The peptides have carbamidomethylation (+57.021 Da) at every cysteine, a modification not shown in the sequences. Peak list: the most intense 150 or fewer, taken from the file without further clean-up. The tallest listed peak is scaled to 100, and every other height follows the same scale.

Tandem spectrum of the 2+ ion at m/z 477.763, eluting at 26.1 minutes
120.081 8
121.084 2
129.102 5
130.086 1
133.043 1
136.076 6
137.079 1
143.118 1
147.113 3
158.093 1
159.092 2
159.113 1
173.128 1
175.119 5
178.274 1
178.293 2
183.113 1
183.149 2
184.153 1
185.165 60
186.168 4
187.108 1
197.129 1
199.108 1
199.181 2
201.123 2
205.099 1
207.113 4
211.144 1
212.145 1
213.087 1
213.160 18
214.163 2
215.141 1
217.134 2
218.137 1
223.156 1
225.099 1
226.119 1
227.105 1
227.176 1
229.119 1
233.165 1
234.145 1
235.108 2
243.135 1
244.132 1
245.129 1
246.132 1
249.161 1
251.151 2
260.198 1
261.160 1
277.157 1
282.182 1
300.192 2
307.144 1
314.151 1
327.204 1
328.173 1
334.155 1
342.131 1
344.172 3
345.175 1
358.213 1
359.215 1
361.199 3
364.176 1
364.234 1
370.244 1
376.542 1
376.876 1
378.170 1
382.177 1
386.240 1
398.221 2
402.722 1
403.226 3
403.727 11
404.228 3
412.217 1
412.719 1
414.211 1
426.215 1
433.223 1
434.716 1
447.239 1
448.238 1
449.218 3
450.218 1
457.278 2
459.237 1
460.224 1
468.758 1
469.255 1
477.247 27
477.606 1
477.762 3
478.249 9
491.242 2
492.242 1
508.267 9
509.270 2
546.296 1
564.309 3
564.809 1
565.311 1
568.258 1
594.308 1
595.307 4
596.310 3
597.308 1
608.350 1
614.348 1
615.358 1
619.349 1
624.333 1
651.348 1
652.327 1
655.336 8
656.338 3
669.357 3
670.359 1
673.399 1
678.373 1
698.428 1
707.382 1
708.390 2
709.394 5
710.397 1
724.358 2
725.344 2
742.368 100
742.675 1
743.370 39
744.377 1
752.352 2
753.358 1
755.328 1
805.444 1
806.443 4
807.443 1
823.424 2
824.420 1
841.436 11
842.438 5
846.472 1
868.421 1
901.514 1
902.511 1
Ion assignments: immonium F at 120.081, immonium F isotope at 121.084, y(1)-17 at 158.093, immonium W at 159.092, int(VS-28) at 159.113, y(1) at 175.119, a(2) at 185.165, a(2) isotope at 186.168, int(VS) at 187.108, int(SF-28) at 207.113, b(2) at 213.160, b(2) isotope at 214.163, int(SF) at 235.108, b(3)-18 at 282.182, b(3) at 300.192, y(4)^2 at 328.173, int(FW) at 334.155, y(2)-17 at 344.172, y(2)-17 isotope at 345.175, y(2) at 361.199, int(SFF) at 382.177, y(6)-18^2 at 412.217, y(6)-18^2 isotope at 412.719, parent-18^2 at 468.758, parent-18^2 isotope at 469.255, parent^2 at 477.762, y(3)-17 at 491.242, y(3)-17 isotope at 492.242, y(3) at 508.267, y(3) isotope at 509.270, int(SFFW) at 568.258, y(4) at 655.336, y(4) isotope at 656.338, y(5)-18 at 724.358, y(5)-17 at 725.344, y(5) at 742.368, y(5) isotope at 743.370, y(5) 2nd isotope at 744.377, y(6)-18 at 823.424, y(6)-18 isotope at 824.420, y(6) at 841.436, y(6) isotope at 842.438
Possible peptides:
1) LVSFFWR 0.99
Modified residues: none
Calculated monoisotopic mass: 953.5123 Da
Explained intensity: 65%
Backbone bonds with an ion: 6 of 6
Protein match: RNA helicase Mov10l1 (Mov10l1, D3YWG8)
Location: 8-14
Protein's organism: Mus musculus
Neutral mass: 953.511 Da

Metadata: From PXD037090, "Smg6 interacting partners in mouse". The sample under study is from Mus musculus. Experimental condition: material: chromatoid body from testis; genotype: control (Smg6 floxed, Ngn3-Cre negative); extract: DDX4 immunoprecipitation (chromatoid body isolation). The proteins underwent trypsin digestion. How were the spectra acquired? On LTQ Orbitrap Elite, using HCD.